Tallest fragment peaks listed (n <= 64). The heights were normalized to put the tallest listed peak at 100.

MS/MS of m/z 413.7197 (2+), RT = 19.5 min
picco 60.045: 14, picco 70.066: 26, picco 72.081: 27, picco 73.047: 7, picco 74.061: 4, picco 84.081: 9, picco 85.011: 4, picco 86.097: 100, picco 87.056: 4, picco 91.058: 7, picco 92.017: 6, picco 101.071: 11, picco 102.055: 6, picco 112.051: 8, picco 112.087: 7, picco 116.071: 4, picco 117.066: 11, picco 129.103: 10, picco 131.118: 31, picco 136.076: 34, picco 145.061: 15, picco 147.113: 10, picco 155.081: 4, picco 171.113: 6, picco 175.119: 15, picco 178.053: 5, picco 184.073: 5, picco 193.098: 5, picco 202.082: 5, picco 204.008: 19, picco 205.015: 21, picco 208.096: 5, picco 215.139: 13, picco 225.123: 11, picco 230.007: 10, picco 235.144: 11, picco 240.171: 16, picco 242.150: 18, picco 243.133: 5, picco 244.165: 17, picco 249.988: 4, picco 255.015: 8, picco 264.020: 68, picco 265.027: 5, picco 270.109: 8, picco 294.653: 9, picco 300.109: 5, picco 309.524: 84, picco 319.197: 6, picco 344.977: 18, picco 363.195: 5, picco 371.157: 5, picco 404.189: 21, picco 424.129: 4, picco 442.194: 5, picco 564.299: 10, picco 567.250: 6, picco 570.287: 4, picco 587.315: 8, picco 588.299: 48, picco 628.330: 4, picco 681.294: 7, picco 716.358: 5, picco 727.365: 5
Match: TPPEPSAK
P(correct): 90%
Competing matches: none
Mods: none; Chemical formula: C36H59N9O13; Calculated monoisotopic mass: 825.4232 Da; Matched intensity: 11%; Source protein: Peroxisome proliferator-activated receptor gamma coactivator-related protein 1 (PPRC1, Q5VV67); Residues: 1391-1398; Precursor neutral mass: 825.425 Da
What each peak is:
picco 60.045: 14 "imm(S)", picco 70.066: 26 "imm(P)", picco 72.081: 27 "unassigned", picco 73.047: 7 "unassigned", picco 74.061: 4 "a1", picco 84.081: 9 "imm(K-NH3)", picco 85.011: 4 "unassigned", picco 86.097: 100 "unassigned", picco 87.056: 4 "unassigned", picco 91.058: 7 "unassigned", picco 92.017: 6 "unassigned", picco 101.071: 11 "unassigned", picco 102.055: 6 "imm(E)", picco 112.051: 8 "unassigned", picco 112.087: 7 "unassigned", picco 116.071: 4 "unassigned", picco 117.066: 11 "unassigned", picco 129.103: 10 "y1-H2O", picco 131.118: 31 "unassigned", picco 136.076: 34 "unassigned", picco 145.061: 15 "unassigned", picco 147.113: 10 "y1", picco 155.081: 4 "unassigned", picco 171.113: 6 "a2", picco 175.119: 15 "unassigned", picco 178.053: 5 "unassigned", picco 184.073: 5 "unassigned", picco 193.098: 5 "unassigned", picco 202.082: 5 "unassigned", picco 204.008: 19 "unassigned", picco 205.015: 21 "unassigned", picco 208.096: 5 "unassigned", picco 215.139: 13 "unassigned", picco 225.123: 11 "unassigned", picco 230.007: 10 "unassigned", picco 235.144: 11 "unassigned", picco 240.171: 16 "unassigned", picco 242.150: 18 "unassigned", picco 243.133: 5 "unassigned", picco 244.165: 17 "unassigned", picco 249.988: 4 "unassigned", picco 255.015: 8 "unassigned", picco 264.020: 68 "unassigned", picco 265.027: 5 "unassigned", picco 270.109: 8 "unassigned", picco 294.653: 9 "unassigned", picco 300.109: 5 "unassigned", picco 309.524: 84 "unassigned", picco 319.197: 6 "unassigned", picco 344.977: 18 "unassigned", picco 363.195: 5 "y7++", picco 371.157: 5 "unassigned", picco 404.189: 21 "unassigned", picco 424.129: 4 "unassigned", picco 442.194: 5 "unassigned", picco 564.299: 10 "unassigned", picco 567.250: 6 "unassigned", picco 570.287: 4 "unassigned", picco 587.315: 8 "unassigned", picco 588.299: 48 "unassigned", picco 628.330: 4 "y6", picco 681.294: 7 "unassigned", picco 716.358: 5 "unassigned", picco 727.365: 5 "unassigned"

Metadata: Sample origin: Homo sapiens. The digest was prepared with trypsin. Fragmentation was carried out by HCD, with Q Exactive HF as the instrument.